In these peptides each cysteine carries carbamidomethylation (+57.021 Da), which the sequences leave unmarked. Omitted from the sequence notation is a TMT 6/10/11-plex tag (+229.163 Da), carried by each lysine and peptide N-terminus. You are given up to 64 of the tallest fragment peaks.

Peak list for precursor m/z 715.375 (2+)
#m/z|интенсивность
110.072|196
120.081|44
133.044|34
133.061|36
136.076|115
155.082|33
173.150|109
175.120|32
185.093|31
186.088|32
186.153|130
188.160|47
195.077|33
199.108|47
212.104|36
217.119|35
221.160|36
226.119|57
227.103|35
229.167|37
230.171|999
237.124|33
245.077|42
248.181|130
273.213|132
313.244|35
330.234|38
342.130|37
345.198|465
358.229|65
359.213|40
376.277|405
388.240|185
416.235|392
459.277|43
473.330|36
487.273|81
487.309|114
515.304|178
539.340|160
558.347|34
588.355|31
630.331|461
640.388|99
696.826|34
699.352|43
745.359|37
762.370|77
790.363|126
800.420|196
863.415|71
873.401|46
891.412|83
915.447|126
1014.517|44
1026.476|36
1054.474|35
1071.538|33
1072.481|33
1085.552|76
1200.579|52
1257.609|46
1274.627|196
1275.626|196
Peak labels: 376.277 -> y1 +K, 539.340 -> y2 +Y, 640.388 -> y3 +T, 800.420 -> y4 +C, 915.447 -> y5 +N[Deamidated], 1014.517 -> y6 +V, 1085.552 -> y7 +A, 345.198 -> b1 +N[Deamidated], 416.235 -> b2 +A, 515.304 -> b3 +V, 630.331 -> b4 +N[Deamidated], 790.363 -> b5 +C, 891.412 -> b6 +T, 1054.474 -> b7 +Y, 873.401 -> b6-H2O, 388.240 -> a2, 487.309 -> a3, 762.370 -> a5, 863.415 -> a6, 1026.476 -> a7, 133.044 -> imm(C(cam)), 136.076 -> imm(Y), 230.171 -> cleaved tag
Interpretation: N[Deamidated]AVN[Deamidated]CTYK (confidence 99%)
PTMs: deamidation on N1 and deamidation on N4; Protein match: Integrin beta-3 (Itgb3, O54890); Protein's organism: Mus musculus; Observed mass: 1428.735 Da; Order not shown by the fragments: none

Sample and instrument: The sample originates from Mus musculus. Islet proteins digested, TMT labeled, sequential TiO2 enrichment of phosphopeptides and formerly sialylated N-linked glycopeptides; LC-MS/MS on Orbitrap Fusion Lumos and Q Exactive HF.